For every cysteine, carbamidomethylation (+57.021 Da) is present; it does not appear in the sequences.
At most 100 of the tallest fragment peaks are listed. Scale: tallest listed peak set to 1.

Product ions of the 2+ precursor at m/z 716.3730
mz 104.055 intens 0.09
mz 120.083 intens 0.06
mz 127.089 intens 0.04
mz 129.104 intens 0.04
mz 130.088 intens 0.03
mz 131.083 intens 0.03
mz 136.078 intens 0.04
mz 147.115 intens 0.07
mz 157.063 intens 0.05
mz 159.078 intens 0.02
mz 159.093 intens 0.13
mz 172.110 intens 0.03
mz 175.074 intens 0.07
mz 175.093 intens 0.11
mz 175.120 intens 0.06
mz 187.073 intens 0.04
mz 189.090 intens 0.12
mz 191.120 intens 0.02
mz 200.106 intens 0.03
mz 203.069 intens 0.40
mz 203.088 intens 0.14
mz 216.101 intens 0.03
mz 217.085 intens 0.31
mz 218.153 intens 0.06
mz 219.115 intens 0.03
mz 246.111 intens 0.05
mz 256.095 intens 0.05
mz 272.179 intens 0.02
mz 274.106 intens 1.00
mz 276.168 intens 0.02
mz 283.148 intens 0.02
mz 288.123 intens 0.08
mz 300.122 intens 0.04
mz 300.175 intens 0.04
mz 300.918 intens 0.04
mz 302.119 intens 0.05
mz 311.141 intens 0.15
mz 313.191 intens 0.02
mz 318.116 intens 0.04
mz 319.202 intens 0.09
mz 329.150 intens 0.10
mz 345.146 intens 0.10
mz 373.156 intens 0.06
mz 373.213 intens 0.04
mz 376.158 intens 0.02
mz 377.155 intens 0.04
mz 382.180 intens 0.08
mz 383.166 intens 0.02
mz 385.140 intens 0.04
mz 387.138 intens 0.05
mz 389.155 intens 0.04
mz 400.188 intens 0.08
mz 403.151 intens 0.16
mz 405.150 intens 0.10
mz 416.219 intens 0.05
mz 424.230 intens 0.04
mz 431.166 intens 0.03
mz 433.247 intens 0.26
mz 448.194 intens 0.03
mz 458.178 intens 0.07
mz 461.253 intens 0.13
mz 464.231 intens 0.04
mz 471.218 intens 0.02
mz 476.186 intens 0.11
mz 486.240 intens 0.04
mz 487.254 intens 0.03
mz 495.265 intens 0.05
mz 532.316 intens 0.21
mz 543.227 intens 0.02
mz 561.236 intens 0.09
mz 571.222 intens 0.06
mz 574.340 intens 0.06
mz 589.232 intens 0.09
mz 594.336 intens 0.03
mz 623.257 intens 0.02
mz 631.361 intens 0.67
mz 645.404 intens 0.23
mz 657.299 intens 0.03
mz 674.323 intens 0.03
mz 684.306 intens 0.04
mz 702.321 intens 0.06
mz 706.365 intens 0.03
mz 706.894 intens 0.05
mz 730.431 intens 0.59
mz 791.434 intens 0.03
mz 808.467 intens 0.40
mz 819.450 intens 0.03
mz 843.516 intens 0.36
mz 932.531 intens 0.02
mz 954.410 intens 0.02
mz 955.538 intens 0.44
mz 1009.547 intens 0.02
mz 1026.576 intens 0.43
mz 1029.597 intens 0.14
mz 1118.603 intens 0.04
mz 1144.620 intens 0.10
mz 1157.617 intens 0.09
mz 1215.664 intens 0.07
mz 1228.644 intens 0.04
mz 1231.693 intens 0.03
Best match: SEADWLVGINATR
Posterior probability: 99%
Close rivals: none close
Precursor error: +11.2 ppm; Explained intensity: 35%; Cleavages seen: 10 of 12; Protein match: DNA topoisomerase 3 (topB, A0A2X0QJF9); Position in protein: 164-176; Protein's organism: Brochothrix thermosphacta; Neutral mass: 1430.731 Da
Interpreted peaks:
y6	631.361
y7	730.431
y8	843.516
b2	217.085
b4	403.151
y9	1029.597
y4	461.253
immonium W	159.093
a2	189.090
y10	1144.620
a5	561.236
b5	589.232
b3	288.123
y11	1215.664
y5	574.340
b6	702.321
int(ADW)	373.156
b5-18	571.222
y1	175.120
b6-18	684.306
b4-18	385.140
int(ADWL)	486.240
a6	674.323
y2	276.168

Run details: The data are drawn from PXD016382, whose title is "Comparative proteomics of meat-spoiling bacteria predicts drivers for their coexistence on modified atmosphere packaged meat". Sample conditions: material: bacterial cells; medium: meat simulation medium; time: exponential growth phase. The peptides come from proteins digested with trypsin. MS/MS on Q Exactive HF-X, fragmentation by HCD.